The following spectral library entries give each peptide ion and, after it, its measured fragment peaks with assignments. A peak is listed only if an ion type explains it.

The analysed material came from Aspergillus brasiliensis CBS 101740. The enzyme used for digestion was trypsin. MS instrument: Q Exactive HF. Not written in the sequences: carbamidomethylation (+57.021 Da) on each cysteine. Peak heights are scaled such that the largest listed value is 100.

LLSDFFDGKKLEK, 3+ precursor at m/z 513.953
120.081,100 Imm-F
129.102,65 y1-H2O
130.086,16 y1-NH3
147.113,22 y1
173.128,6 internal LS-CO
175.072,7 internal SD-CO
199.181,82 a2
201.125,8 internal LS
203.067,14 internal SD
227.175,24 b2
258.145,8 y2-H2O
276.157,7 y2
350.135,17 internal SDF
389.242,9 y3
482.778,11 y8^2
517.329,9 y4
556.312,27 y9^2
613.827,12 y10^2
648.325,9 y11-H2O^2
657.339,38 y11^2
702.449,15 y6
713.892,9 y12^2
817.472,27 y7
964.539,26 y8
Reliability: high

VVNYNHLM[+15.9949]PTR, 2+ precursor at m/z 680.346
136.075,68 Imm-Y
171.148,100 a2
175.118,27 y1
199.144,57 b2
313.185,55 b3
373.216,39 y3
456.256,40 y4-CH4SO
520.256,37 y4
549.272,37 y9-CH4SO^2
569.338,40 y5-CH4SO
581.274,31 y9^2
630.804,21 y10^2
633.336,37 y5
648.343,36 precursor-CH4SO^2
706.397,39 y6-CH4SO
727.339,17 b6
770.394,35 y6
820.439,47 y7-CH4SO
1097.544,54 y9-CH4SO
1161.527,24 y9
Reliability: high